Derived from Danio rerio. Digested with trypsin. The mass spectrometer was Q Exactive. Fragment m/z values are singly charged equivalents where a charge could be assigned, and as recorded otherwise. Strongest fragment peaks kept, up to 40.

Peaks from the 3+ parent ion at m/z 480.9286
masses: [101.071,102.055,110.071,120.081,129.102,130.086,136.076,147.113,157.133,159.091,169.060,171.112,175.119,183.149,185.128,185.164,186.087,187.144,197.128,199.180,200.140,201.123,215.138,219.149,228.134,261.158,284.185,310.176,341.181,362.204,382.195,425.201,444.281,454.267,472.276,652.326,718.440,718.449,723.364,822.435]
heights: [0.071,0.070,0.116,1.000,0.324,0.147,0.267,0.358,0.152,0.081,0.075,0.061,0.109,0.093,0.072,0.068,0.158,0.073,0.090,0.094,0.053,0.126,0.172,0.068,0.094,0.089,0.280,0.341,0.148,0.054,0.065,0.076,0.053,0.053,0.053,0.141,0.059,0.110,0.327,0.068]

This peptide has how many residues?
13 residues long.

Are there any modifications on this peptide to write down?
The answer is no.

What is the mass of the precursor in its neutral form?
Applying (m/z − 1.00728) × 3 yields 1439.764 Da.

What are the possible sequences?
IGSTIFVANLDYK
Certainty: 99%
Next best: n/a

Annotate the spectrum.
ion	m/z
imm. F	120.08
y1-H2O+	129.10
y1-NH3+	130.09
imm. Y	136.08
y1+	147.11
b2+	171.11
int(AN)	186.09
int(TI-CO)	187.14
int(TI-H2O)	197.13
int(NL-CO)	200.14
int(TI)	215.14
int(NL)	228.13
int(IF)	261.16
y2+	310.18
b4-H2O+	341.18
int(TIF)	362.20
y3+	425.20
a5+	444.28
b5-H2O+	454.27
b5+	472.28
y5+	652.33
y6+	723.36
y7+	822.44